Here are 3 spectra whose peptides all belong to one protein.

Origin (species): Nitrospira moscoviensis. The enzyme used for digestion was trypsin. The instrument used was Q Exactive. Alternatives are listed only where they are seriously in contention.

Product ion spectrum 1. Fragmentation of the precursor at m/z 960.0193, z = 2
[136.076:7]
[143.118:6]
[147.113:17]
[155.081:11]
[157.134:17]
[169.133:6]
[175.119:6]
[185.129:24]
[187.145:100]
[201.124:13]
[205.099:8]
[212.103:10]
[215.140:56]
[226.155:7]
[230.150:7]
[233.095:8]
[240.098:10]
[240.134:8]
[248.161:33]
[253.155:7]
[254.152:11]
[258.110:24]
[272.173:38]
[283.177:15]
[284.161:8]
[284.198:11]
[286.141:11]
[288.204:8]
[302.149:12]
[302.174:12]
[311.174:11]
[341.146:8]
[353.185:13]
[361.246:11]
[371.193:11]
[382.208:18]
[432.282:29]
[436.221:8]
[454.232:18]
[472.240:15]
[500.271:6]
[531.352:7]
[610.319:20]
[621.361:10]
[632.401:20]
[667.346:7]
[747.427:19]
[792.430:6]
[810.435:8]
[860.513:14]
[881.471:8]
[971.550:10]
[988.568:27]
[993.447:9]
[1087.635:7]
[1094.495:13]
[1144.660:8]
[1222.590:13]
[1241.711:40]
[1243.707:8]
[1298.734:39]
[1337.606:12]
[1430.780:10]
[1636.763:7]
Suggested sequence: TISSTMGPGVQLDTVALTK
Est. probability: 99%
Fragment matches:
a2 187.145
b2 215.140
y12 1241.711
y13 1298.734
y2 248.161
y4 432.282
y9 988.568
internal AL 185.129
y6 632.401
internal PGVQLD 610.319
y7 747.427
internal PGVQ 382.208
internal AL-CO 157.134
y1 147.113
b5-H2O 472.240
y8 860.513
internal IS 201.124
b3 302.174
internal GP 155.081
internal GPGV 311.174
b4-H2O 371.193
internal PGV 254.152
y3 361.246
internal VAL 284.198
y9-NH3 971.550
y12^2 621.361
internal GPG 212.103
b3-H2O 284.161
internal TM-CO 205.099
y11 1144.660
internal TM 233.095
y5 531.352
y10 1087.635
y2-H2O 230.150

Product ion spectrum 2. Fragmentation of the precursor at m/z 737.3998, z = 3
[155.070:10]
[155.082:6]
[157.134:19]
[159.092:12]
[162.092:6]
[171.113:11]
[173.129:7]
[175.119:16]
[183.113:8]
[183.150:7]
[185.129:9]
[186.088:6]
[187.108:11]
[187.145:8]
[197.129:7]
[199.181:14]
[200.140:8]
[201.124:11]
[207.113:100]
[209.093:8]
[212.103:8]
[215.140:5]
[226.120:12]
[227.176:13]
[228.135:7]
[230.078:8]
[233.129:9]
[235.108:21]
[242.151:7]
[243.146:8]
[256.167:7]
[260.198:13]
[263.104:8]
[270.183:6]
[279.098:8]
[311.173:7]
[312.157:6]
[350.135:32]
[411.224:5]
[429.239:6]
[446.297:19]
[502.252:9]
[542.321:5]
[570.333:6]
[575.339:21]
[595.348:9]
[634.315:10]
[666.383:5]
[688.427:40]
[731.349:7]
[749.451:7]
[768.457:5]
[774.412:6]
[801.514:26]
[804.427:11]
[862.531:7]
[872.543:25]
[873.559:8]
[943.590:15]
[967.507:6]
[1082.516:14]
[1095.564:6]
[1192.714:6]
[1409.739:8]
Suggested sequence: SFDVNKLYDNAAAIIESVIK
Est. probability: 99%
Fragment matches:
a2 207.113
y6 688.427
b3 350.135
y7 801.514
y8 872.543
y5 575.339
b2 235.108
internal AI-CO 157.134
y4 446.297
y9 943.590
internal II-CO 199.181
b9 1082.516
internal II 227.176
y2 260.198
b7 804.427
internal SV 187.108
internal AI 185.129
internal YD 279.098
internal DN 230.078
internal NK 243.146
internal FD 263.104
internal AAI 256.167
b8 967.507
internal NA 186.088
y4-NH3^2 215.140

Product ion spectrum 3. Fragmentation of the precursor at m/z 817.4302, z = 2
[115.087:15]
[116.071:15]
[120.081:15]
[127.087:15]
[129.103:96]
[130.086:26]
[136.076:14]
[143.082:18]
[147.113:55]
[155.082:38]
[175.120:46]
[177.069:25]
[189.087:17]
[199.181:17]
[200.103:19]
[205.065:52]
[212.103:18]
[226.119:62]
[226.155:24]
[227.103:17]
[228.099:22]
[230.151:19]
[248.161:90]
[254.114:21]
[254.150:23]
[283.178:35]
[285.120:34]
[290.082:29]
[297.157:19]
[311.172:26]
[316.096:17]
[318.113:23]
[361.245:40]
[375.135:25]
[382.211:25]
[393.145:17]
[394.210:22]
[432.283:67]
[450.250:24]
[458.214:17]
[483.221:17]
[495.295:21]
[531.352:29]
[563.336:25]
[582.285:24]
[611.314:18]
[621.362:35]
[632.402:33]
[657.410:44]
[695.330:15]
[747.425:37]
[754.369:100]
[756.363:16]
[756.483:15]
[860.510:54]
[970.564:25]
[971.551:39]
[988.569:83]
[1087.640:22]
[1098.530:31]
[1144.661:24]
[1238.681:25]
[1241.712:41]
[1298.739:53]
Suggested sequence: STM[Oxidation]GPGVQLDTVALTK
Est. probability: 99%
Fragment matches:
y1-H2O 129.103
y2 248.161
y9 988.569
y4 432.283
y1 147.113
y8 860.510
y13 1298.739
internal M[Oxidation]G 205.065
y12 1241.712
y3 361.245
y9-NH3 971.551
internal GP 155.082
y7 747.425
y12^2 621.362
y6 632.402
y5 531.352
internal GPGV 311.172
y1-NH3 130.086
y9-H2O 970.564
b4-H2O 375.135
internal PGVQ 382.211
internal M[Oxidation]G-CO 177.069
y11 1144.661
internal PGV 254.150
b3-H2O 318.113
y10 1087.640
internal PGVQL 495.295
y2-H2O 230.151
internal GPG 212.103
b2 189.087
b4 393.145
b6-CH4SO 483.221
internal GP-CO 127.087

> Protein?
Large ribosomal subunit protein uL1 (rplA, A0A0K2G9K8).

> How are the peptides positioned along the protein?
SFDVNKLYDNAAAIIESVIK (175-194), TISSTMGPGVQLDTVALTK (209-227), STMGPGVQLDTVALTK (212-227).

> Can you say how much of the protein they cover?
The protein has 230 residues and they cover 39 of them (17%).